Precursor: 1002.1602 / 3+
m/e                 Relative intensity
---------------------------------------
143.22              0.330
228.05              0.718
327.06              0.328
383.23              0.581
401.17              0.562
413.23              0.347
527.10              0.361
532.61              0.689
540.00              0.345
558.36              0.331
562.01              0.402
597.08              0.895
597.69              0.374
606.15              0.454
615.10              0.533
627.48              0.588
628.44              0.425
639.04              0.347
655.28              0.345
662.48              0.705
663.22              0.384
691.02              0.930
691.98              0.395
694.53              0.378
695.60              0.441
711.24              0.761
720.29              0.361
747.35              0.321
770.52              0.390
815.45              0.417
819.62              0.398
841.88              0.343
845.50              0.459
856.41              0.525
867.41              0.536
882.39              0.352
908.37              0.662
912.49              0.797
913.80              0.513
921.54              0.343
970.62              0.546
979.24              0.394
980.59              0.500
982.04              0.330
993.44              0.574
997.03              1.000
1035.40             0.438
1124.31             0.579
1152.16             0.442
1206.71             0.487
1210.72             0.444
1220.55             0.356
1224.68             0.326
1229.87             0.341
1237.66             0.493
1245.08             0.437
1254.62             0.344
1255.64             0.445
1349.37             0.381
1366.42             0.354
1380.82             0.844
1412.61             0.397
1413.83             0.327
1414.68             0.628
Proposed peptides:
  [Carbamyl]-ALVGREPTLTELGIVSAMWNEHC[Carbamidomethyl]SYK, probability 85%
Chemical formula: C131H206N36O41S2; Calculated monoisotopic mass: 3003.4583 Da; Source protein: Phosphoribosylformylglycinamidine synthase subunit PurL (purL, A0AAX3WEU2); Organism: Methylorubrum extorquens; Observed mass: 3003.459 Da
Explained peaks:
ion	m/z
b2+	228.05
b3+	327.06
b12++	662.48
b13++	691.02
y5+	694.53
b14++ or y19+++	747.35
y14++	841.88
b8+	867.41
b9+	980.59
b11+	1210.72
b22++	1224.68
y9+	1254.62
b13+	1380.82
y11+	1412.61

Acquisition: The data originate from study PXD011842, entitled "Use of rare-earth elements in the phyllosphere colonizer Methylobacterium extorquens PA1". The sample originates from Methylorubrum extorquens PA1. Sample conditions: strain: PA1; material: bacterial cells. The digest was prepared with trypsin. The measurements used Orbitrap Fusion as the mass spectrometer and HCD for fragmentation. Expect fragment mass errors of up to 0.5 m/z.